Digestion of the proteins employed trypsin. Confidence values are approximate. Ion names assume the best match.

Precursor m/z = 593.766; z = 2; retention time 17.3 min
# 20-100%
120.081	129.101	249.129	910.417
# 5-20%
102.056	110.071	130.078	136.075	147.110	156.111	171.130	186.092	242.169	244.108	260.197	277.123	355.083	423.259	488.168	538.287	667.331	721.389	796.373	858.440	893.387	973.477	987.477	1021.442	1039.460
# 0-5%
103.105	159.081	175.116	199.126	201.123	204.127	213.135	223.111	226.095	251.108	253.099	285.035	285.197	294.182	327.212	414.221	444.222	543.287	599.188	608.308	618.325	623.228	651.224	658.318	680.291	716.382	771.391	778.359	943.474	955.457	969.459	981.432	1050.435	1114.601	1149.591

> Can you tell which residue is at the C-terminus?
K (lysine).

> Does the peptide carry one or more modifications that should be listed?
Nope.

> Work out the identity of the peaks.
y2 +LK 260.20; y3 +Y 423.26; y4 +D 538.29; y5 +E 667.33; y6 +E 796.37; y7 +N 910.42; y8 +E 1039.46; y1-H2O 129.10; y6-H2O 778.36; y7-NH3 893.39; y8-H2O 1021.44; Imm-E 102.06; Imm-F 120.08; Imm-Y 136.08

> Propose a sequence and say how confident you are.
{"FENEEDYLK": "99%"}
Likely also present: VVESLDVGPDR (2+, m/z 593.31): y4 444.22; y5 543.29; y6 658.32; y9 987.48